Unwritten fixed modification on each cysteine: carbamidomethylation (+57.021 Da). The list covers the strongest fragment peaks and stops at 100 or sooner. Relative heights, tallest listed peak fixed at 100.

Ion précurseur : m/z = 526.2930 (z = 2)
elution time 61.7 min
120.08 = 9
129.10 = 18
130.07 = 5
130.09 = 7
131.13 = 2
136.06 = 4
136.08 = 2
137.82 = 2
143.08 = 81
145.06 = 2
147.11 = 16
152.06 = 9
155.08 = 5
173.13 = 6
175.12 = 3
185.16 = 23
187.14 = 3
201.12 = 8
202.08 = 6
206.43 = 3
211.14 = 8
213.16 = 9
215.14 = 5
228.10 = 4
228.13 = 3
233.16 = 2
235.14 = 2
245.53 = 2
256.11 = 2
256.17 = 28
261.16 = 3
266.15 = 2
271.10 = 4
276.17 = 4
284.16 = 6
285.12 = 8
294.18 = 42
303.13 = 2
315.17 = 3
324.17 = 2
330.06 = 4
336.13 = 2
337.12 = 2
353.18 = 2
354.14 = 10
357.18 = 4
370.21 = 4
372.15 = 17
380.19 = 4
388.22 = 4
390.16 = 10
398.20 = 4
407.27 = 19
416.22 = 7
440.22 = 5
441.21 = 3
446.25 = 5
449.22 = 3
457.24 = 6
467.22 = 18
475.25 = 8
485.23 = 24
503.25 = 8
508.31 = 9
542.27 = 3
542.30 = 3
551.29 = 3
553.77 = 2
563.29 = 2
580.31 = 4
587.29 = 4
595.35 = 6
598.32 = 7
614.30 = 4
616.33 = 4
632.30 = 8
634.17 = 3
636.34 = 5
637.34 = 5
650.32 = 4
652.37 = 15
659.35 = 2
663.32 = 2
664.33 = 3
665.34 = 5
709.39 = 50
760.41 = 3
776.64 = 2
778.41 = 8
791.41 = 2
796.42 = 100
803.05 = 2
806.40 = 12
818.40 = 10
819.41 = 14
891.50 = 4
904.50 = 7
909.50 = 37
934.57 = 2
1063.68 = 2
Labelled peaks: 120.08 is immonium F, 129.10 is y1-H2O, 130.09 is y1-NH3, 143.08 is b1, 145.06 is SG internal, 147.11 is y1, 173.13 is LS-CO internal, 187.14 is TL-CO internal, 201.12 is LS internal, 202.08 is SGG internal, 215.14 is TL internal, 233.16 is LF-CO internal, 256.17 is b2, 261.16 is LF internal, 276.17 is y2-H2O, 294.18 is y2, 303.13 is GGST internal, 315.17 is LSGG internal, 407.27 is y3, 446.25 is y9-H2O 2+, 457.24 is b5, 508.31 is y4, 595.35 is y5, 652.37 is y6, 709.39 is y7, 778.41 is y8-H2O, 796.42 is y8, 909.50 is y9
Potential peptides:
#1 [Carbamyl]-VLSGGSTLFK | 99%
Calculated monoisotopic mass: 1050.5710 Da
Error: +0.5 ppm
Share of listed intensity explained: 56%
Neutral mass: 1050.571 Da

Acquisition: Organism: Homo sapiens. Experimental condition: clinical group: histologically normal; time: adult; material: monocytes; extract: basic reversed-phase peptide fractionation; method: basic reversed-phase fractionation, LTQ Orbitrap Elite; fraction: 17. Note that fragmentation was by HCD.